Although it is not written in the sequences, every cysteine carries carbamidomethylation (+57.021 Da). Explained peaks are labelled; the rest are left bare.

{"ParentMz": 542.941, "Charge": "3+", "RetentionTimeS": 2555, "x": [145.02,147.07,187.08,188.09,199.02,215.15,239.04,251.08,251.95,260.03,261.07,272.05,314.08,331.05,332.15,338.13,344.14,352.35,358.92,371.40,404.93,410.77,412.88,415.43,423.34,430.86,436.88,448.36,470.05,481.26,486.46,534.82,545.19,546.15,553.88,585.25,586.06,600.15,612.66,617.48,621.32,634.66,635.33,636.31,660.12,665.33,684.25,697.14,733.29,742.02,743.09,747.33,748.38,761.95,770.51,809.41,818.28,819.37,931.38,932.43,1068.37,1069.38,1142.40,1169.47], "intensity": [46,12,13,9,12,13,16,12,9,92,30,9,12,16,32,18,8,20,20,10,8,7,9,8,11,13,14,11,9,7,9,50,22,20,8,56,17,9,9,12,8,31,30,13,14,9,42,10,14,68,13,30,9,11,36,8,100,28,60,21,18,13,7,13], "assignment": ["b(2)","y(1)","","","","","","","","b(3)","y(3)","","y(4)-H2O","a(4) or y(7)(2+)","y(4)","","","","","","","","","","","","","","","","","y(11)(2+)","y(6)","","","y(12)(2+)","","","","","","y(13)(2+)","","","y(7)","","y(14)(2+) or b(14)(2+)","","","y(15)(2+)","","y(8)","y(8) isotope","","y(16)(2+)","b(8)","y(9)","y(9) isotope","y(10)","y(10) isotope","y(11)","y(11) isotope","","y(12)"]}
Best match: SGDVVTHIASDNVAGGK
ID confidence: high
Lower-ranked matches: none close
Modifications: none | Formula: C67H111N21O26 | Intensity explained: 65% | Bond coverage: 14 of 16 | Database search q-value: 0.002 | Protein: Sugar-binding domain protein (HMPREF0389_00295, D6GRT9) | Residues: 130-146 | Organism: Filifactor alocis | Neutral mass: 1625.801 Da | Peptide ends: one end was not made by the enzyme | Residues the ladder does not order: N12-V13

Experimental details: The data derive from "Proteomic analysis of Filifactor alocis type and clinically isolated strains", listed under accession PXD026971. This one is from Filifactor alocis. Sample conditions: material: cells; medium: fastidious anaerobe agar; time: 3 days; extract: tryptic digest (PreOmics iST). Digested with trypsin. Which instrument and fragmentation? Orbitrap Fusion and HCD. Fragment tolerance: 0.5 m/z.